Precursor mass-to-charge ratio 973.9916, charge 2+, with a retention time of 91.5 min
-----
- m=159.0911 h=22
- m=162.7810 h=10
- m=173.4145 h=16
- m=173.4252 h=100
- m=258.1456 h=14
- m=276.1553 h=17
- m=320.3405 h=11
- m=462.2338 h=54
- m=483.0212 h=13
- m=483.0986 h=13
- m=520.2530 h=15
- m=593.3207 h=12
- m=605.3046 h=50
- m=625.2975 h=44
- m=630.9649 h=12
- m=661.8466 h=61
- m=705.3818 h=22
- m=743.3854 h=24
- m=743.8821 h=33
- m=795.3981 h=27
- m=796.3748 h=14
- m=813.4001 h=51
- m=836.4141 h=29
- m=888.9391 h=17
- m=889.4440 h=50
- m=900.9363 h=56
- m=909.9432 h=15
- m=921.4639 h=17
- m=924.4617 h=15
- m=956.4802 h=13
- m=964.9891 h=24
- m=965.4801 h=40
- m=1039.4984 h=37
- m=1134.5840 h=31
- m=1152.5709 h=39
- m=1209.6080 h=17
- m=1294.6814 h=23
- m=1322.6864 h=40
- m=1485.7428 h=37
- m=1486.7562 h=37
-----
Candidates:
1. VAHREGYPEIGLYWEK, 99%
Chemical formula: C91H131N23O25 | Calculated monoisotopic mass: 1945.9686 Da | Explained intensity: 73% | Backbone bonds with an ion: 11 of 15 | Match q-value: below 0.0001 | Order taken from the database: H3-E5, G6-Y7, P8-E9
Fragment ions: {"276.1553": "y2", "462.2338": "y3", "625.2975": "y4", "795.3981": "y6", "1134.5840": "y9", "888.9391": "y14++", "924.4617": "y15++", "593.3207": "b5", "813.4001": "b7", "1039.4984": "b9", "520.2530": "b9++", "1152.5709": "b10", "1209.6080": "b11", "605.3046": "b11++", "1322.6864": "b12", "661.8466": "b12++", "1485.7428": "b13", "743.3854": "b13++", "836.4141": "b14++", "900.9363": "b15++", "258.1456": "y2-H2O", "796.3748": "b7-NH3", "964.9891": "parent-H2O++", "965.4801": "parent-NH3++", "159.0911": "Imm-W", "743.8821": "b13++ iso1", "1486.7562": "b13 iso1"}

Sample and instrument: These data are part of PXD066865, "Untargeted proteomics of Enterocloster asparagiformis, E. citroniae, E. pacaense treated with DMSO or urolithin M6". The protease here was trypsin. Note that the instrument was Orbitrap Fusion.